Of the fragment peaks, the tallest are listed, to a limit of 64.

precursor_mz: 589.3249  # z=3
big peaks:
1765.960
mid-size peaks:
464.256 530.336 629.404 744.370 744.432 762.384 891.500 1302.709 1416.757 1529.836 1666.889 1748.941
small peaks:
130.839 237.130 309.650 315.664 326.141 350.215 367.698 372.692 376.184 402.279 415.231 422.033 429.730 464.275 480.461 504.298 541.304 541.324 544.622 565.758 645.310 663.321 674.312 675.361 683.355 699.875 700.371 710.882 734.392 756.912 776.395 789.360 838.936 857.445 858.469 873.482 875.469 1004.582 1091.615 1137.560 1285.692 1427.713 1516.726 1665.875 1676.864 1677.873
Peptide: VHINPNSLFDVQVKR
Estimated probability: 0.99
Modifications: none
Explained intensity: 86%
Backbone bonds with an ion: 11 of 14
Protein: Glycogen phosphorylase, muscle form (PYGM, P00489)
Protein positions: 556-570
Protein's organism: Oryctolagus cuniculus
Observed mass: 1764.953 Da
Peak assignments:
- 237.130: b2
- 326.141: int(NPN)
- 350.215: b3
- 372.692: b7-H2O 2+
- 376.184: int(LFD)
- 402.279: y3
- 464.256: b4
- 530.336: y4
- 629.404: y5
- 674.312: int(PNSLFD)
- 675.361: b6
- 699.875: y12-H2O 2+
- 700.371: y12-NH3 2+
- 734.392: a7
- 744.370: b7-H2O
- 744.432: y6
- 756.912: y13-NH3 2+
- 762.384: b7
- 873.482: y7-H2O
- 875.469: b8
- 891.500: y7
- 1004.582: y8
- 1091.615: y9
- 1137.560: b10
- 1285.692: y11-NH3
- 1302.709: y11
- 1416.757: y12
- 1529.836: y13
- 1666.889: y14
- 1765.960: p

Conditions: Sampled organism(s): Homo sapiens. The enzyme used for digestion was trypsin. Run on timsTOF Pro, fragmented with CID.